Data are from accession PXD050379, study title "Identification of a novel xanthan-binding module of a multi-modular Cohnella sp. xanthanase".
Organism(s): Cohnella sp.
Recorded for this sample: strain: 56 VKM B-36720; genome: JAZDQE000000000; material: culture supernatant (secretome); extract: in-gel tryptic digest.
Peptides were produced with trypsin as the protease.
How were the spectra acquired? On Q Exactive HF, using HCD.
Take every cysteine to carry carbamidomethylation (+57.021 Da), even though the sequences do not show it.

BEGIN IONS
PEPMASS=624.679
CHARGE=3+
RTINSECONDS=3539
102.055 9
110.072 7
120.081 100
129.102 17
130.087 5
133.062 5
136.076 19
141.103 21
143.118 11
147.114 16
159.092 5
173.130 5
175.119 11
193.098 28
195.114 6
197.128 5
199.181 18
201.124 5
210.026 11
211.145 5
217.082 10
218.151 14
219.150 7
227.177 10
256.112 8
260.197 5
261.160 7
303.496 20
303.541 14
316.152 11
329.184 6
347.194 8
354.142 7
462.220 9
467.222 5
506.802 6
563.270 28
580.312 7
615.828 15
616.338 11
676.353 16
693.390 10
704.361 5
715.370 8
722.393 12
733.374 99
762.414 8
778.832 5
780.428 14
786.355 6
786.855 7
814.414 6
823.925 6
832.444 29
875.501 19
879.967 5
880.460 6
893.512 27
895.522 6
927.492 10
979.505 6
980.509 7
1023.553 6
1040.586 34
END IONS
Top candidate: ILTDHLSLFVGLTDEAK
Assignment confidence: 0.99
Modified residues: none
Molecular formula: C85H138N20O27
Theoretical neutral mass: 1871.0040 Da
Share of listed intensity explained: 65%
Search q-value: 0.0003
Peaks accounted for:
102.055 → E immonium
110.072 → H immonium
120.081 → F immonium
129.102 → y1-18
130.087 → y1-17
147.114 → y1
199.181 → a2
201.124 → y2-17
217.082 → int TD
218.151 → y2
227.177 → b2
261.160 → int LF
329.184 → y3-18
347.194 → y3
354.142 → int TDH
462.220 → y4
563.270 → y5
580.312 → b5
676.353 → y6
693.390 → b6
715.370 → y7-18
733.374 → y7
762.414 → b7-18
780.428 → b7
832.444 → y8
875.501 → b8-18
879.967 → y16^2+
893.512 → b8
979.505 → y9
980.509 → y9 isotope
1040.586 → b9